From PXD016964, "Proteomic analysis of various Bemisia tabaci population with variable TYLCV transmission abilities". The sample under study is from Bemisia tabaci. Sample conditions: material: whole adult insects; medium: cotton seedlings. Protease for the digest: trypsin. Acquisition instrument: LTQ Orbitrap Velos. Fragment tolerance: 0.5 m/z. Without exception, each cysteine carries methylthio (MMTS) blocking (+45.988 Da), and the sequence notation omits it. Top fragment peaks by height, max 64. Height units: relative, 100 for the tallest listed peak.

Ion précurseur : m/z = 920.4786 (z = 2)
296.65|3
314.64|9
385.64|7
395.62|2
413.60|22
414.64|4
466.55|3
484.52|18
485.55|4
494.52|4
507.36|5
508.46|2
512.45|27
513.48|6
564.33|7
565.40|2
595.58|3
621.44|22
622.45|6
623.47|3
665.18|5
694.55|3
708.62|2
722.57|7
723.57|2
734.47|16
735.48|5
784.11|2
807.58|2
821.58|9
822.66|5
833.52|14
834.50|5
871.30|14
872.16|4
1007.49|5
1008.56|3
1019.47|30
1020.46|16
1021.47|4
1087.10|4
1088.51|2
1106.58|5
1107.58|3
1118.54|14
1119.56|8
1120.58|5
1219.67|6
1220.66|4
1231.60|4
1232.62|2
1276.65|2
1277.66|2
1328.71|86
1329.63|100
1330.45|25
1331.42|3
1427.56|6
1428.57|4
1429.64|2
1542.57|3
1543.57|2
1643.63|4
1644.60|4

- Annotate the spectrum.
    1328.71 y13
  1019.47 y10
  512.45 b5
  621.44 y7
  413.60 b4
  484.52 a5
  734.47 y8
  1020.46 y10 iso1
  871.30 y17++
  1118.54 y11
  833.52 y9
  821.58 b8
  1119.56 y11 iso1
  722.57 b7
  564.33 y6
  513.48 b5 iso1
  1219.67 b11
  622.45 y7 iso1
  1007.49 b9
  507.36 y5
  735.48 y8 iso1
  834.50 y9 iso1
  1106.58 b10
  665.18 y13++
  1220.66 b11 iso1
  494.52 b5-H2O
  414.64 b4 iso1
  1231.60 y12
  1107.58 b10 iso1
  1008.56 b9 iso1
  694.55 a7
  1276.65 b12
  1232.62 y12 iso1
  723.57 b7 iso1
  1277.66 b12 iso1
  508.46 y5 iso1
  565.40 y6 iso1

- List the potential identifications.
  VPTDVPIVWVLGGPGCGK
P(correct): 0.99

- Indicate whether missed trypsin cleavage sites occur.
  No missed sites.